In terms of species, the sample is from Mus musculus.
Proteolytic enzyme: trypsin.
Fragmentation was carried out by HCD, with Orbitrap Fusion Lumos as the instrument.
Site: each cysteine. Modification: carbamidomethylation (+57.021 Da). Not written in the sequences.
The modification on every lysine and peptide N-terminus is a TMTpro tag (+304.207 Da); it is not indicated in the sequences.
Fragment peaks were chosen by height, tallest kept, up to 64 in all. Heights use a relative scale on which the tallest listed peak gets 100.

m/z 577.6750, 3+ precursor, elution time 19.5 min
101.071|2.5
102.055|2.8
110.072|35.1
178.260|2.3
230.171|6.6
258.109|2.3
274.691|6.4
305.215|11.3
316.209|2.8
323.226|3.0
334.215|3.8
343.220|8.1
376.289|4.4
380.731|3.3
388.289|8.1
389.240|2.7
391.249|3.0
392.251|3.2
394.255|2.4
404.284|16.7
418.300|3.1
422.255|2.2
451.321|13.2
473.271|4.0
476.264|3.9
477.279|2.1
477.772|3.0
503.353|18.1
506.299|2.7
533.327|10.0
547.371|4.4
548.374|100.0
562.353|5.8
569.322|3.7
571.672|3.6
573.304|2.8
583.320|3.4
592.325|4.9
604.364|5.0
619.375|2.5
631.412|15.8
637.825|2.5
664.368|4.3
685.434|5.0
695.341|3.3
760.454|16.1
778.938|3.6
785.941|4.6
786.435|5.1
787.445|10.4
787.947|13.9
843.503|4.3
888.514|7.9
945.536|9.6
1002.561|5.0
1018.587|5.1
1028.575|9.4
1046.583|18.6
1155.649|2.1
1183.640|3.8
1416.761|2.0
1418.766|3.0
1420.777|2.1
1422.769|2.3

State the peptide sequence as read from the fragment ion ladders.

The precursor, m/z 577.6750 with charge state 3+, has neutral mass 1730.003 Da.

We read the y series from the C-terminus, starting from water plus a proton (19.018):
y1 451.321: +432.303 = K(+304.21)
y2 548.374: +97.053 = P
y3 685.434: +137.060 = H
y5 843.503: +158.069 = a mass that would fit A + S, or G + T
What remains between the final y ion and the whole peptide (MH+)? 887.51 = a stretch of undetermined residues

Take a proton (1.007) as the start and read the b series from the N-terminus:
b1 404.284: +403.277 = V with the terminal +304.21
b2 503.353: +99.069 = V
b3 631.412: +128.059 = Q
b4 760.454: +129.042 = E
b5 888.514: +128.060 = Q
b6 945.536: +57.022 = G
b7 1046.583: +101.047 = T
b8 1183.640: +137.057 = H
What is left from the last b ion to MH+ less water: 529.36 = a mass that would fit K(+304.21) + P

The peptide comes out as VVQEQGTHPK, calculated mass 1729.997 Da.

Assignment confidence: 0.99
Fragment ions: y2 at 548.374 | H immonium at 110.072 | b7 at 1046.583 | b2 at 503.353 | b1 at 404.284 | b4 at 760.454 | b3 at 631.412 | y1 at 451.321 | cleaved tag at 305.215 | b6 at 945.536 | b7-H2O at 1028.575 | y3^2 at 343.220 | b5 at 888.514 | y2^2 at 274.691 | a7 at 1018.587 | y3 at 685.434 | b8^2 at 592.325 | a1 at 376.289 | y9^2 at 664.368 | y5 at 843.503 | b8 at 1183.640 | p-H2O^3 at 571.672 | b8-H2O^2 at 583.320 | y6-NH3^2 at 477.772 | E immonium at 102.055 | Q immonium at 101.071 | int QE at 258.109 | y5^2 at 422.255 | y6-H2O^2 at 477.279 | a8 at 1155.649